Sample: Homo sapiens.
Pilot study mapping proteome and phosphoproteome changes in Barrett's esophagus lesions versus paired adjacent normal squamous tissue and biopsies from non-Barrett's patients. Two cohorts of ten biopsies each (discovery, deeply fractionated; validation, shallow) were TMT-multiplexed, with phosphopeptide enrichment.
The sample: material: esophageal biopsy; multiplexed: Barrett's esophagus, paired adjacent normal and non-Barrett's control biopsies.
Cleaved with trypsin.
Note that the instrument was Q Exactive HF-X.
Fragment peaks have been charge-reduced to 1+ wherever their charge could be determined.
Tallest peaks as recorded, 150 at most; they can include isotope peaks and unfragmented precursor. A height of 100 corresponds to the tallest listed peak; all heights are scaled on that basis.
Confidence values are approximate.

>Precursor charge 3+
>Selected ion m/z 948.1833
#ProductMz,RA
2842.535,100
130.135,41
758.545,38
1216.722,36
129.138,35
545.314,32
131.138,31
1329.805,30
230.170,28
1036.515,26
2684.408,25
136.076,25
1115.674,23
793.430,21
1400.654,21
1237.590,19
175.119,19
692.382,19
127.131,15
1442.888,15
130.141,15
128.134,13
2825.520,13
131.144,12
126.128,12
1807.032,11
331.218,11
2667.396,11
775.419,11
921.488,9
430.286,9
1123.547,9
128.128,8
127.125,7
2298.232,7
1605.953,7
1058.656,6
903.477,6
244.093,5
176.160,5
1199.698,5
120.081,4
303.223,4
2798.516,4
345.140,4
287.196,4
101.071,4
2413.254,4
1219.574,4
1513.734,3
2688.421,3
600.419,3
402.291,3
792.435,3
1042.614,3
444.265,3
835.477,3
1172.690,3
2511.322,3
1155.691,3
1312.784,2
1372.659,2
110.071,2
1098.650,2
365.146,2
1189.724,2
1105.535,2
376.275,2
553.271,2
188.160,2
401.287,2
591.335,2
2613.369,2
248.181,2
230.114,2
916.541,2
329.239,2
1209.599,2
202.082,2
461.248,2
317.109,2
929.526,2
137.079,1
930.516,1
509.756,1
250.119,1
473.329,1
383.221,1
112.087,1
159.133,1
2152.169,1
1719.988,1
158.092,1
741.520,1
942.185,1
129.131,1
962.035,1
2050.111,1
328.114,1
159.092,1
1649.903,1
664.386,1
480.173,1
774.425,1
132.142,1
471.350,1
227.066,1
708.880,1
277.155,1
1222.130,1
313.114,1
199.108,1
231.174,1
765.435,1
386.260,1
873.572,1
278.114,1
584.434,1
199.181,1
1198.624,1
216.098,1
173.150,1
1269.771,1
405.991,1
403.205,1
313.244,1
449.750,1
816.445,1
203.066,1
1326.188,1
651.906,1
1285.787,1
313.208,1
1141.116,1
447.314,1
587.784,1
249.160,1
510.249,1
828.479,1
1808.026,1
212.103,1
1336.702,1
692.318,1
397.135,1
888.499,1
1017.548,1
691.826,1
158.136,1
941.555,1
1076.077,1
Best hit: [TMT6plex]-TVDFTQDSNYLLTGGQDK[TMT6plex]LLR
Confidence in the match: near certain, 99%
Modified residues: a TMT 6/10/11-plex tag on the N-terminus and a TMT 6/10/11-plex tag on K18; Formula: C120[13C]8H206N30[15N]2O40; Theoretical neutral mass: 2841.5278 Da; Precursor mass error: +0.1 ppm; Intensity explained: 84%; Bonds covered: 18 of 20; From protein: Serine-threonine kinase receptor-associated protein (STRAP, Q9Y3F4); Residues whose order the peaks leave open: G15-Q16
Identified fragments:
  175.119 y1
  401.287 y3
  758.545 y4
  873.572 y5
  1058.656 y7
  1115.674 y8
  1216.722 y9
  1329.805 y10
  1442.888 y11
  1605.953 y12
  1719.988 y13
  1807.032 y14
  2050.111 y16
  1076.077 y17 2+
  2298.232 y18
  2413.254 y19
  331.218 b1
  430.286 b2
  545.314 b3
  692.382 b4
  793.430 b5
  921.488 b6
  1036.515 b7
  1123.547 b8
  1237.590 b9
  1400.654 b10
  1513.734 b11
  158.092 y1-NH3
  741.520 y4-NH3
  1098.650 y8-NH3
  1199.698 y9-NH3
  1312.784 y10-NH3
  1198.624 y19-NH3 2+
  775.419 b5-H2O
  903.477 b6-H2O
  1105.535 b8-H2O
  1219.574 b9-H2O
  303.223 a1
  402.291 a2
  664.386 a4
  765.435 a5
  1209.599 a9
  1372.659 a10
  942.185 p-H2O 3+
  2842.535 p
  202.082 int SN
  203.066 int DS
  212.103 int TQ-H2O
  216.098 int TGG
  230.114 int TQ
  244.093 int QD
  249.160 int YL-CO
  250.119 int NY-CO
  277.155 int YL
  278.114 int NY
  317.109 int DSN
  345.140 int TQD
  365.146 int SNY
  471.350 int K[TMT6plex]L
  480.173 int DSNY
  584.434 int K[TMT6plex]LL
  101.071 imm. Q
  112.087 imm. R-NH3
  120.081 imm. F
  136.076 imm. Y
  230.170 cleaved tag
  126.128 reporter ion
  127.125 reporter ion
  127.131 reporter ion
  128.128 reporter ion
  128.134 reporter ion
  129.131 reporter ion
  129.138 reporter ion
  130.135 reporter ion
  130.141 reporter ion
  131.138 reporter ion
  131.144 reporter ion
  132.142 reporter ion iso1
  137.079 imm. Y iso1
  231.174 cleaved tag iso1
  1808.026 y14 iso1